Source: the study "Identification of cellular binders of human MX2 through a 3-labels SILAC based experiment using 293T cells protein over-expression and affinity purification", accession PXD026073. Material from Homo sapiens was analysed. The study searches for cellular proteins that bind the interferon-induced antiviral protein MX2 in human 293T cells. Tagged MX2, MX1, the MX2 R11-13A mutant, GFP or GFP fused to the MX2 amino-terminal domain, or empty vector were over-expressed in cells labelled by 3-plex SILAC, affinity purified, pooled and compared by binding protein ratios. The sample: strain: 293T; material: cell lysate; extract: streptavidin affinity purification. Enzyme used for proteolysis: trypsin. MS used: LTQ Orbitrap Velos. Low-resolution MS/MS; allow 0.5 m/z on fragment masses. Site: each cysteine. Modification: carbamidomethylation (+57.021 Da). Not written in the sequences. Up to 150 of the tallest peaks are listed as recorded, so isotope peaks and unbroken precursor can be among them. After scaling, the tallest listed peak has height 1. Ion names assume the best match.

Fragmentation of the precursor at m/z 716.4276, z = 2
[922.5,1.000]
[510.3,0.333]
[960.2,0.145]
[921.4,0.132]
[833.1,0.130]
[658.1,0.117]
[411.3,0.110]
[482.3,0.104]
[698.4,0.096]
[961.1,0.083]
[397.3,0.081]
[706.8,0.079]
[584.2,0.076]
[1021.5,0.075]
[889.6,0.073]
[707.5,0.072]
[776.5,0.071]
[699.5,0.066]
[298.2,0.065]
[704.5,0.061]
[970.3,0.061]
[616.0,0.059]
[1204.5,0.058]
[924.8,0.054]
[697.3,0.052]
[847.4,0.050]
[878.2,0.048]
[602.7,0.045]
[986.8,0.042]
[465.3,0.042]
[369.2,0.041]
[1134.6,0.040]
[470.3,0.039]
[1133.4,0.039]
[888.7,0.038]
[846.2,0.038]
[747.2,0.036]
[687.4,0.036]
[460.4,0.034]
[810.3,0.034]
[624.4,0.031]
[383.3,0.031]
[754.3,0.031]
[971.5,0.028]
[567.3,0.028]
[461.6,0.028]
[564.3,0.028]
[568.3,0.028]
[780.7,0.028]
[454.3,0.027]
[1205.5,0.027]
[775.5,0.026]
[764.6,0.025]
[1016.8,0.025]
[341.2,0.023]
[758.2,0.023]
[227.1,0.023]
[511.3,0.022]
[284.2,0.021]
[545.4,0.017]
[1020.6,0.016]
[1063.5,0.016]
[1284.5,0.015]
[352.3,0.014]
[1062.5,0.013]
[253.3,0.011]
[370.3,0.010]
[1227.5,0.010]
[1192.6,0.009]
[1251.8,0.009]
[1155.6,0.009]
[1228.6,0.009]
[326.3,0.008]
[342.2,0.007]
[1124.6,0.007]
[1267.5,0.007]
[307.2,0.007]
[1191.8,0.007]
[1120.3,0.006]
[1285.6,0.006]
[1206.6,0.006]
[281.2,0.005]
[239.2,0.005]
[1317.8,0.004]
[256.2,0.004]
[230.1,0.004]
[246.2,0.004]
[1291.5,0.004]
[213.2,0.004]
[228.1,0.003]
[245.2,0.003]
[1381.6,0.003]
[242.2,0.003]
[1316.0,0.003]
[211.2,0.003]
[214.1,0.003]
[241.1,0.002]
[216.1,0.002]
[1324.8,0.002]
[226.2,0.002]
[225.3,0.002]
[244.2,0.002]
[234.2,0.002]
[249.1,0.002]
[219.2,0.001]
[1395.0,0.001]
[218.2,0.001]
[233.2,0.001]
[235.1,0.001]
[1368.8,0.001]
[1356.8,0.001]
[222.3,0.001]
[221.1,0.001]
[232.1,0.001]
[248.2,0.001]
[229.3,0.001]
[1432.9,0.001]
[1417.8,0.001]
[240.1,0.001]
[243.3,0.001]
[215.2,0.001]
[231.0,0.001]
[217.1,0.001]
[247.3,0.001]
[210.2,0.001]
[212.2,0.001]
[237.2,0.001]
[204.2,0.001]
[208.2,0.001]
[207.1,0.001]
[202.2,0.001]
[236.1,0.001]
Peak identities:
| m/z | ion |
|---|---|
| 454.3 | y3 |
| 568.3 | y4 |
| 754.3 | y6 |
| 922.5 | y8 |
| 1021.5 | y9 |
| 1134.6 | y10 |
| 624.4 | y11^2 |
| 298.2 | b3 |
| 411.3 | b4 |
| 510.3 | b5 |
| 383.3 | a4 |
| 482.3 | a5 |
| 707.5 | precursor-H2O^2 |
Ranking:
- ALLLVPASVNCLR[+6.0201]	0.99
PTMs: a heavy SILAC label on R13 | Elemental formula: C57[13C]6H112N18O17S | Monoisotopic mass: 1430.8375 Da | Share of listed intensity explained: 42% | Bonds covered: 7 of 12 | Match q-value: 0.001 | Precursor neutral mass: 1430.841 Da | Order not shown by the fragments: A1-L2, P6-A7, S8-V9, C11-R13